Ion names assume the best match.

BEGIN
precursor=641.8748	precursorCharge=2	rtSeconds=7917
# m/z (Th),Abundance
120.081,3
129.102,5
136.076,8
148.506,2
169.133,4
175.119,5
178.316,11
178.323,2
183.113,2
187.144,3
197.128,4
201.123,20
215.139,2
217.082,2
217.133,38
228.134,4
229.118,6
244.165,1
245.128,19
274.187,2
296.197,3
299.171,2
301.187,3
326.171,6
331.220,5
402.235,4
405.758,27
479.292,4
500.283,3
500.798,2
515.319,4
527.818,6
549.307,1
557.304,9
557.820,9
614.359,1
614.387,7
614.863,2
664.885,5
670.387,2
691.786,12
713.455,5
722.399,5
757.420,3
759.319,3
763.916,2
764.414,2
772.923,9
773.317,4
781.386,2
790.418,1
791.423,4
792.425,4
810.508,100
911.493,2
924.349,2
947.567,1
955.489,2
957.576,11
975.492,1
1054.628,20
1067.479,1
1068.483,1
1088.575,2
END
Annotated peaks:
810.508 → y8
217.133 → int(PF-CO)
405.758 → y8²⁺
1054.628 → y10
201.123 → a2
245.128 → int(PF)
957.576 → y9
614.387 → y6
229.118 → b2
326.171 → b3
527.818 → y10²⁺
713.455 → y7
129.102 → y1-H2O
515.319 → y5
479.292 → y9²⁺
402.235 → y4
169.133 → int(PV-CO)
197.128 → int(PV)
120.081 → F immonium
301.187 → y3
296.197 → int(PVV)
187.144 → int(LT-CO)
215.139 → int(LT)
244.165 → y2
Call: DLPFPVVLTGPK (confidence 99%)
Modifications: none
Calculated mass: 1281.7333 Da
Precursor mass error: +1.4 ppm
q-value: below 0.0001
Stretches of unproven order: D1-L2, P11-K12

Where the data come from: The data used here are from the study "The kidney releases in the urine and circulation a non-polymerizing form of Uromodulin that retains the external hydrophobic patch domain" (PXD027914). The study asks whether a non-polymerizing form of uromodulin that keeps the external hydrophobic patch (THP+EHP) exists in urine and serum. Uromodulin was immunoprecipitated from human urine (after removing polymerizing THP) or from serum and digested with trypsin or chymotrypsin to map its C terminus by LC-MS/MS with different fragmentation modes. Protein cleavage by trypsin. Fragmentation method: HCD.